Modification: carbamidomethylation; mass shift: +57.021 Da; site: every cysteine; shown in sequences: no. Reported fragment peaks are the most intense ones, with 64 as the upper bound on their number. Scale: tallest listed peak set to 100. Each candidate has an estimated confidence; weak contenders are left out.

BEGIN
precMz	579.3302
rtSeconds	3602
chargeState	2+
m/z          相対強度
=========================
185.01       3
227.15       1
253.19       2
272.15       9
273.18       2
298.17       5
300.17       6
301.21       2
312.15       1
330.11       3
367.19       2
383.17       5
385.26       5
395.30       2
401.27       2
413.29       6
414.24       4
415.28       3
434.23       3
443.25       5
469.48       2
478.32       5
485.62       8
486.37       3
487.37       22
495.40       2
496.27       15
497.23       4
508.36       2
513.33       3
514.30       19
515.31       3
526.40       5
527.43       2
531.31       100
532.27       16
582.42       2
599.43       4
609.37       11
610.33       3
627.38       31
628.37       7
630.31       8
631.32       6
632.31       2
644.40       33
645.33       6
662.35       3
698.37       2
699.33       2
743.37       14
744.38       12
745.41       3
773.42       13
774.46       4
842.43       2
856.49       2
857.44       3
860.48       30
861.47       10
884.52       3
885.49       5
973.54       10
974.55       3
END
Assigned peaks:
y5 531.31
y6 644.40
b6 627.38
y8 860.48
y9²⁺ 487.37
b5 514.30
y5 M+1 532.27
b5-H2O 496.27
y7 773.42
b6-H2O 609.37
y9 973.54
y8 M+1 861.47
b6 M+1 628.37
y6 M+1 645.33
b3 298.17
b4 385.26
a6 599.43
y7 M+1 774.46
b5-H2O M+1 497.23
b6-H2O M+1 610.33
y9 M+1 974.55
b5 M+1 515.31
b2 185.01
y4 434.23
y5-H2O 513.33
y8-H2O 842.43
Peptide call: AIISEIPGTTR [0.99]
Elemental formula: C50H88N14O17; Theoretical neutral mass: 1156.6452 Da; Matched intensity: 71%; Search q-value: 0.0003; From protein: tRNA modification GTPase MnmE (mnmE, Q601N0); Species: Mesomycoplasma hyopneumoniae; Measured neutral mass: 1156.646 Da; Stretches of unproven order: A1-I2, G8-R11

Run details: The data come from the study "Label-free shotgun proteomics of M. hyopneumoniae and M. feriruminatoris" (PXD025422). The study's record names Mesomycoplasma hyopneumoniae 232 and Mycoplasma feriruminatoris. Recorded for this sample: strain: 232; material: cells; medium: Hayflick medium without glucose with 0.5% sodium pyruvate; time: 48 h growth. Enzyme: trypsin. Spectra were acquired by CID fragmentation; the instrument was LTQ Orbitrap Velos. Fragment masses are of low resolution, good to about 0.5 m/z.